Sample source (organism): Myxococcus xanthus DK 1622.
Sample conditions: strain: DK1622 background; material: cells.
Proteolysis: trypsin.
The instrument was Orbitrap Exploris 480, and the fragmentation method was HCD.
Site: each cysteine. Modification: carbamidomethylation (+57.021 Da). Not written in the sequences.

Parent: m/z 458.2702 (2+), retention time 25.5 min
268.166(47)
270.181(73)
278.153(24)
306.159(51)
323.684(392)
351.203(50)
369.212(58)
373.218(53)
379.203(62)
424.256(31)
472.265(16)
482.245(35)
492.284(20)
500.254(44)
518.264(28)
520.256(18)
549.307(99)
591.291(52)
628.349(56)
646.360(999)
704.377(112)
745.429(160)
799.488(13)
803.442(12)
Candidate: GIVPGLTMK [almost certain, 99%]
PTMs: none
Formula: C41H74N10O11S
Calculated monoisotopic mass: 914.5259 Da
Mass error: -0.1 ppm
From protein: Sarcosine oxidase, beta subunit family protein (MXAN_3963, Q1D5D0)
Location: 240-248
Taxon: Myxococcus xanthus
Observed mass: 914.526 Da
Stretches of unproven order: G1-I2, M8-K9
Interpreted peaks:
| m/z | ion |
|---|---|
| 268.166 | int PGL |
| 270.181 | b3 |
| 278.153 | y2 |
| 323.684 | y6++ |
| 369.212 | int PGLT |
| 373.218 | y7++ |
| 379.203 | y3 |
| 424.256 | b5 |
| 492.284 | y4 |
| 500.254 | int PGLTM |
| 549.307 | y5 |
| 628.349 | y6-H2O |
| 646.360 | y6 |
| 745.429 | y7 |
Probably co-isolated: LVIAVDMR, charge 2, m/z 458.77; its peaks: y2 306.159, y4 520.256, y5 591.291, y6 704.377, y7 803.442